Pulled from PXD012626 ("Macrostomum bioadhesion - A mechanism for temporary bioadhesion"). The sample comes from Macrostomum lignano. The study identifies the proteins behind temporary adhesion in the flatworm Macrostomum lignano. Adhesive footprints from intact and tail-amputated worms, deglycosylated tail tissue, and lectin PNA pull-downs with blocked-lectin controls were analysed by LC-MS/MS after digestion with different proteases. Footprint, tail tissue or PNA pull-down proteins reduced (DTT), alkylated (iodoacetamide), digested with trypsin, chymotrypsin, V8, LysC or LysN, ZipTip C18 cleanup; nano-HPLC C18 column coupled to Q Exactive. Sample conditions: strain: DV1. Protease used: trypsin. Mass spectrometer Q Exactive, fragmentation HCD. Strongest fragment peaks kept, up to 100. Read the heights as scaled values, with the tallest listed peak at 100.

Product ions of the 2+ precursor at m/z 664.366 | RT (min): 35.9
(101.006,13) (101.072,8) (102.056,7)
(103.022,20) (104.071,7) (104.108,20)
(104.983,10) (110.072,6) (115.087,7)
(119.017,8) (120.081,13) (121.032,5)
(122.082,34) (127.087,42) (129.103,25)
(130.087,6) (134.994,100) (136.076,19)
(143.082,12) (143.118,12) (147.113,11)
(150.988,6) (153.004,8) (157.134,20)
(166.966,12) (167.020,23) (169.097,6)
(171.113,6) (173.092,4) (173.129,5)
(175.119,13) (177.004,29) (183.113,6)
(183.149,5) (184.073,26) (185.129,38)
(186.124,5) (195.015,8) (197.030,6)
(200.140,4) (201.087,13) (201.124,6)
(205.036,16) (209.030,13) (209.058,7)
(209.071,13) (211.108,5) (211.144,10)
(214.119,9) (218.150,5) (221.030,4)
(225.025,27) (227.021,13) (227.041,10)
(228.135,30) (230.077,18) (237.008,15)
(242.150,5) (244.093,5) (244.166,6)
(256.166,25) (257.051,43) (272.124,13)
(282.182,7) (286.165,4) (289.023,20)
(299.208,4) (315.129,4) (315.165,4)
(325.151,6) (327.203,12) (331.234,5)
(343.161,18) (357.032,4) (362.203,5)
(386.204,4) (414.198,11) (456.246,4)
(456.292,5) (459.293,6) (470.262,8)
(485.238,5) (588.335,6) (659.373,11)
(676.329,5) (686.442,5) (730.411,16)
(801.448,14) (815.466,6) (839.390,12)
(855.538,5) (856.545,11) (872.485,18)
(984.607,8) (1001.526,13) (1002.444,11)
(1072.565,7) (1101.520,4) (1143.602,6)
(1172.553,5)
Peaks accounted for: y1 at 147.113, y2 at 218.150, y3 at 331.234, y4 at 459.293, y5 at 588.335, y6 at 659.373, y7 at 730.411, y8 at 801.448, y9 at 872.485, y10 at 1001.526, y11 at 1072.565, y12 at 1143.602, b2 at 185.129, b3 at 256.166, b4 at 327.203, b5 at 456.246, y1-H2O at 129.103, y1-NH3 at 130.087, y2-H2O at 200.140, y2-NH3 at 201.124, a2 at 157.134, a4 at 299.208, imm Q at 101.072, imm E at 102.056
Top hit: LAAAEAAAAEQLAK, firm, 99%
Modified residues: none; Calculated mass: 1326.7143 Da; Matched intensity: 23%; Measured neutral mass: 1326.717 Da; Order not shown by the fragments: L1-A2